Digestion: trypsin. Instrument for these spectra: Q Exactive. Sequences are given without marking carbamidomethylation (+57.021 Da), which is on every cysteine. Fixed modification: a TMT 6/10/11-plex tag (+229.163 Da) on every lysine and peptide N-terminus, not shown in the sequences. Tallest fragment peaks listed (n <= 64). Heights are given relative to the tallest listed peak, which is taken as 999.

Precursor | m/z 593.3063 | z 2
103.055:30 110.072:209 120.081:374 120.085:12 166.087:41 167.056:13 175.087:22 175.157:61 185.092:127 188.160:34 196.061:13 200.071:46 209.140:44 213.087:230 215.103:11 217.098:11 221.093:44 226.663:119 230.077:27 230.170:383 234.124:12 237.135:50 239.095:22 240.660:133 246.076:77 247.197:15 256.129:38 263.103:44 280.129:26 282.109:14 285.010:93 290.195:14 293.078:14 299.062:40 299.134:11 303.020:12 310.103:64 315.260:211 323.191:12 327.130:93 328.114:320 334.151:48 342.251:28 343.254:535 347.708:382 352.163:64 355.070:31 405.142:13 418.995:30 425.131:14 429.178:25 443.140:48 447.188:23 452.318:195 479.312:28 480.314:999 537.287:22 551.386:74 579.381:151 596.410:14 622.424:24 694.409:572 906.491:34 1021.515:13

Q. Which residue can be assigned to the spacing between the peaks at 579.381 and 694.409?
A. Subtraction gives 115.028, which matches the residue mass of aspartate (D) (115.027).

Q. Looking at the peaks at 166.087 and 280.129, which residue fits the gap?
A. The spacing of 114.042 matches asparagine (N), whose residue mass is 114.043.

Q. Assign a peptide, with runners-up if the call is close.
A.
- LHVDPDNF: confident, 98%

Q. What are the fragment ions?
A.
166.087 → y1
280.129 → y2
343.254 → b1
480.314 → b2
579.381 → b3
694.409 → b4
347.708 → b4²⁺
906.491 → b6
263.103 → y2-NH3
315.260 → a1
452.318 → a2
551.386 → a3
185.092 → int DP-CO
209.140 → int HV-CO
213.087 → int DP
215.103 → int VD
230.077 → int DN
237.135 → int HV
327.130 → int PDN
328.114 → int DPD
352.163 → int HVD
110.072 → immonium H
120.081 → immonium F
230.170 → intact tag

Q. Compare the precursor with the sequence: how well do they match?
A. We calculate m/z 593.3087, so the error is -4.1 ppm.

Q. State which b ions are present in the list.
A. b1, b2, b3, b4 and b6.